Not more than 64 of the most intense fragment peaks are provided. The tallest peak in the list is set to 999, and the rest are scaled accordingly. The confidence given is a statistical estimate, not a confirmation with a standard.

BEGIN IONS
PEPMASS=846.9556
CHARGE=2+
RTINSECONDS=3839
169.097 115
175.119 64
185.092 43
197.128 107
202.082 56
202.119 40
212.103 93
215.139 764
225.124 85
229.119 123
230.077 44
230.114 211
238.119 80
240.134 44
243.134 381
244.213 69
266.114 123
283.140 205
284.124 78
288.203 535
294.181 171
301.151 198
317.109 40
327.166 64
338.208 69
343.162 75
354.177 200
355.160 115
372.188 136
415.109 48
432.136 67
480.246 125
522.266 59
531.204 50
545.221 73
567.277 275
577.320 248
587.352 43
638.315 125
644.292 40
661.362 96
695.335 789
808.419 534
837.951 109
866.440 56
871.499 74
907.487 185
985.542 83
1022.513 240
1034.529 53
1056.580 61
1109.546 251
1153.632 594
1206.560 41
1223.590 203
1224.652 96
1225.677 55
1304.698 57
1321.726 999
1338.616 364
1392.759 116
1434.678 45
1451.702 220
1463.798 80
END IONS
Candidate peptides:
  QTAAPAPANGNLLADIR	99%
Elemental formula: C72H121N23O24
Precursor mass error: +0.7 ppm
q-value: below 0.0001
Organism: Entamoeba histolytica
Order not fixed by the main ion series: Q1-T2, P5-A6, G10-L12, L13-D15
Fragment assignments: 175.119 (y1 +R); 288.203 (y2 +I); 587.352 (y5 +LAD); 871.499 (y8 +GNL); 985.542 (y9 +N); 1056.580 (y10 +A); 1153.632 (y11 +P); 577.320 (y11 2+); 1321.726 (y13 +PA); 661.362 (y13 2+); 1392.759 (y14 +A); 1463.798 (y15 +A); 230.114 (b2 +QT); 301.151 (b3 +A); 372.188 (b4 +A); 1304.698 (y13-NH3); 212.103 (b2-H2O); 283.140 (b3-H2O); 284.124 (b3-NH3); 354.177 (b4-H2O); 355.160 (b4-NH3); 522.266 (b6-H2O); 202.119 (a2); 837.951 (prec-H2O 2+); 169.097 (int AP); 229.119 (int DI); 240.134 (int AAP)
Another precursor seems to contribute: EILDNSDVIGASGEFK (2+, m/z 847.42): 243.134 (b2); 294.181 (y2); 480.246 (y4); 567.277 (y5); 638.315 (y6); 695.335 (y7); 808.419 (y8); 907.487 (y9); 1022.513 (y10); 1109.546 (y11); 1223.590 (y12); 1338.616 (y13); 1451.702 (y14)

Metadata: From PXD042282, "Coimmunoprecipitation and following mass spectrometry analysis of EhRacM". The sample originates from Entamoeba histolytica HM-1:IMSS. The enzyme used for digestion was trypsin. The data come from Orbitrap Fusion Lumos.